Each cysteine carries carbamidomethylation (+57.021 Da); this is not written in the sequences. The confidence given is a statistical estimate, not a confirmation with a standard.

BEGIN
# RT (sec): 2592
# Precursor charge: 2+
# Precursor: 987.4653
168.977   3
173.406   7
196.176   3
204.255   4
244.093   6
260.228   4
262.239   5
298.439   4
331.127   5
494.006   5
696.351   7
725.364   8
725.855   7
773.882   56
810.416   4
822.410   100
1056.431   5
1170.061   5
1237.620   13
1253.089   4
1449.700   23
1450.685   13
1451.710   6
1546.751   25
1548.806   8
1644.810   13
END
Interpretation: DQSPPPDGEELITFWSR
Conf.: 90%
Modifications: none
Matched intensity: 71%
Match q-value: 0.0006
Protein: Hyaluronan synthase (hyaD1, A0A0D8FVD0)
Organism: Ferrimicrobium acidiphilum
Measured neutral mass: 1972.916 Da
Order not shown by the fragments: D1-Q2, P6-D7, G8-I12, T13-R17
Assigned peaks: 244.093 is b_2, 331.127 is b_3, 696.351 is y_5, 725.364 is y_12++, 773.882 is y_13++, 822.410 is y_14++, 1237.620 is y_10, 1449.700 is y_12, 1546.751 is y_13

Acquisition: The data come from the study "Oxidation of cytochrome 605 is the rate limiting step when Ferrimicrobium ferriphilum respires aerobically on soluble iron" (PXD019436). Organism: Ferrimicrobium acidiphilum DSM 19497. Conditions of this sample: strain: DSM 19497; material: cells. The proteins were cleaved with trypsin. These are HCD spectra acquired on Orbitrap Fusion.